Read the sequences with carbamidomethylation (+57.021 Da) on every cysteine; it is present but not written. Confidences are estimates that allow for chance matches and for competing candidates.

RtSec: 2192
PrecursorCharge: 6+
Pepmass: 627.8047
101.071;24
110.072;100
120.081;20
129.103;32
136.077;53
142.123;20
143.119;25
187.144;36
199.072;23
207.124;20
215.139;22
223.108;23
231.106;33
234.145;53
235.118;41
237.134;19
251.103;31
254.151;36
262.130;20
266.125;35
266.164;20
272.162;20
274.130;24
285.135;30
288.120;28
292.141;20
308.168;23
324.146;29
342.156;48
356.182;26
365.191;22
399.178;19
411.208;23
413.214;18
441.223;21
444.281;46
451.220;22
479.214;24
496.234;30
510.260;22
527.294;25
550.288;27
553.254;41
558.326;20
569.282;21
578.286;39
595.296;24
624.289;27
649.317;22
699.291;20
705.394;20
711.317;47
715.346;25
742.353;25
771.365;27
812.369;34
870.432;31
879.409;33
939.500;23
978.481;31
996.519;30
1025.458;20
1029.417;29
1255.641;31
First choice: ITGLTEGLHGFHVHQFGDNTQGCTSAGPHFNPLSK (prob. 0.90)
Mods: only the fixed ones | Elemental formula: C165H245N49O51S | Precursor mass error: +1.1 ppm | Cleavages seen: 10 of 34 | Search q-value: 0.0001 | Neutral mass: 3760.785 Da | Order taken from the database: I1-T2, L4-F11, H12-C23, T24-A26, P28-H29, P32-L33, S34-K35
Labelled peaks:
101.071: immonium Q
110.072: immonium H
120.081: immonium F
129.103: y1-H2O
187.144: a2
215.139: b2
234.145: y2
254.151: b3-H2O
272.162: b3
288.120: TEG internal
292.141: GPH internal
342.156: HGF internal
365.191: VHQ internal
399.178: HFN internal
413.214: y7-NH3(2+)
441.223: GFHV internal
444.281: y4
479.214: HGFH internal
496.234: PHFN internal
558.326: y5
569.282: y11-NH3(2+)
705.394: y6
879.409: y24(3+)
939.500: y8
996.519: y9
1255.641: y12

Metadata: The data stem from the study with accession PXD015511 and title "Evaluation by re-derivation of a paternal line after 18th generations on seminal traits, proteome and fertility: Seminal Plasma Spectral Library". Sample organism: Oryctolagus cuniculus. Digest: trypsin. Analysis was carried out on TripleTOF 5600.